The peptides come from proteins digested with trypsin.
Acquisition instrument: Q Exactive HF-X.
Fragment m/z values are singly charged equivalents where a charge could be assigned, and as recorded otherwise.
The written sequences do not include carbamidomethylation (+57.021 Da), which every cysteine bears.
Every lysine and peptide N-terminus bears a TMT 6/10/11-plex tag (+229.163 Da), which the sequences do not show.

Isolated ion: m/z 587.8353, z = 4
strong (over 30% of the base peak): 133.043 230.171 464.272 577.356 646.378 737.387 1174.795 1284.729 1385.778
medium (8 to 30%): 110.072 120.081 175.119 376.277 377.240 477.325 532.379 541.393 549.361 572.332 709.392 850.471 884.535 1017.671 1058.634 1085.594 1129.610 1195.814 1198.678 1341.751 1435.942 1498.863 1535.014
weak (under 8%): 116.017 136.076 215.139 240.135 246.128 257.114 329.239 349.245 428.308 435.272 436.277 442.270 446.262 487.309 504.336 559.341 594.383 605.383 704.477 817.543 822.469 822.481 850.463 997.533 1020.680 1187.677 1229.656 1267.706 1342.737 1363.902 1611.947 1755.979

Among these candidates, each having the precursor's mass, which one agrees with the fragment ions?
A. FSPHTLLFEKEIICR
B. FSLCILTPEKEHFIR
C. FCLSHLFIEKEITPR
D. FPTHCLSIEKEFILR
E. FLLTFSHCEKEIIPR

B, i.e. FSLCILTPEKEHFIR. Matched b and y ions stand at 3 for A, 14 for B, 4 for C, 2 for D and 2 for E.

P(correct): 99%
Peak assignments: 110.072: immonium H, 120.081: immonium F, 133.043: immonium C(cam), 175.119: y1, 215.139: internal LT, 230.171: cleaved tag, 349.245: a1, 377.240: b1, 435.272: y3, 436.277: a2, 446.262: b2-H2O, 464.272: b2, 487.309: internal EK, 549.361: a3, 559.341: b3-H2O, 572.332: y4, 577.356: b3, 709.392: a4, 737.387: b4, 822.481: a5, 850.463: internal PEKEH, 850.471: b5, 997.533: internal PEKEHF, 1058.634: y6, 1187.677: y7, 1267.706: y8-NH3, 1284.729: y8, 1385.778: y9, 1498.863: y10, 1611.947: y11